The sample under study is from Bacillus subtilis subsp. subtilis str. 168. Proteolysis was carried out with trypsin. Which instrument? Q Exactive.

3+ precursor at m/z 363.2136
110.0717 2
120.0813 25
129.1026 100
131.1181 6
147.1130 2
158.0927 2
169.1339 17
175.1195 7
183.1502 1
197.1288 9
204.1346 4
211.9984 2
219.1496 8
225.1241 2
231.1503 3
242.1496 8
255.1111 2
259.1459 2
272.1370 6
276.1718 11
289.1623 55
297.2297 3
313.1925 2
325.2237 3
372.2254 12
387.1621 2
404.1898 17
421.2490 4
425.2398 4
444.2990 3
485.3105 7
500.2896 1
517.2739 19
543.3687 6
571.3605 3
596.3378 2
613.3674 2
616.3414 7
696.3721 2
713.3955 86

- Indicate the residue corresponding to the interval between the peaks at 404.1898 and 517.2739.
  The step is 113.0841; leucine or isoleucine (L/I) has residue mass 113.0841 and matches it.

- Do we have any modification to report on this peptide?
  No.

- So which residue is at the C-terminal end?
  R, that is, arginine.

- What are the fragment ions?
  175.12 y1; 289.16 y2; 404.19 y3; 517.27 y4; 616.34 y5; 713.40 y6; 421.25 y7++; 571.36 b5; 158.09 y1-NH3; 272.14 y2-NH3; 387.16 y3-NH3; 696.37 y6-NH3; 219.15 a2; 543.37 a5; 169.13 int(PV-CO); 197.13 int(PV); 276.17 int(FK); 325.22 int(KPV); 425.24 int(PVID); 120.08 immonium F

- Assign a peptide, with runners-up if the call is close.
  VFKPVIDNR
Est. probability: 99%

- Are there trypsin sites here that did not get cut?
  No, none.

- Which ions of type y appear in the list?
  y1, y2, y3, y4, y5, y6 and y7.

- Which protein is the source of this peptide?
  Thymidine kinase (tdk, Q03221), residues 41 to 49.